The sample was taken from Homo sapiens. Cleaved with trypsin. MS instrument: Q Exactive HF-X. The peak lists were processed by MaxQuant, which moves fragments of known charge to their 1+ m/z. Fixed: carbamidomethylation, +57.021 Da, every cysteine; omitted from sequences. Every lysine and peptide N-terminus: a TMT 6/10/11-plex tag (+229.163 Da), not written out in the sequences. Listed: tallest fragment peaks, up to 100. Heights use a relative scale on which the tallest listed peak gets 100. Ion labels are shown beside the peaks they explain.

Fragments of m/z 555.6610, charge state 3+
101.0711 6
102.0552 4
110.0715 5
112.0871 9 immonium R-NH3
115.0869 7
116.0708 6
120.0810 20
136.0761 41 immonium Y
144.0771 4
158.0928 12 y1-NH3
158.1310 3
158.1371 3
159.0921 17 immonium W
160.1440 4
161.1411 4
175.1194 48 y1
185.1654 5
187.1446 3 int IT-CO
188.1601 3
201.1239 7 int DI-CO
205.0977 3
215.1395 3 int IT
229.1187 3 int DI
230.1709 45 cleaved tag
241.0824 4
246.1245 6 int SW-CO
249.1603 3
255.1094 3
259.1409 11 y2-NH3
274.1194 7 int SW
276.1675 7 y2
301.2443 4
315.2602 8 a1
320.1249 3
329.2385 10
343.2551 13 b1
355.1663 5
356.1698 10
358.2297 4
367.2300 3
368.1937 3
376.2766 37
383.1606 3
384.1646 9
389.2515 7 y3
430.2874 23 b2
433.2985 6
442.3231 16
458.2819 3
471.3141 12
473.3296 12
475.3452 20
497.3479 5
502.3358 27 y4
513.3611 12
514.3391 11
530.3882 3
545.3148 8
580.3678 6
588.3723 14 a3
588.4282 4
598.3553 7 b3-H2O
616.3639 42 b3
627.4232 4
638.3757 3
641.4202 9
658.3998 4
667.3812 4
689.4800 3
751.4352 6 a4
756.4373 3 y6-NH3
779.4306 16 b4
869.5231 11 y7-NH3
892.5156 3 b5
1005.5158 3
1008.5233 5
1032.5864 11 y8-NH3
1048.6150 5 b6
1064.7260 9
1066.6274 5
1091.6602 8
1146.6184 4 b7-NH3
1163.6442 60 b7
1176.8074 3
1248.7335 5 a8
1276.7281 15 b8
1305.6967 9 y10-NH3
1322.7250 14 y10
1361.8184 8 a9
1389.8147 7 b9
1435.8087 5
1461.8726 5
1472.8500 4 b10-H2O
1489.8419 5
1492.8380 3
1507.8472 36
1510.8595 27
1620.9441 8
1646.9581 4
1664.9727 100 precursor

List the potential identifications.
ISWYLRDIITR
How sure: 0.99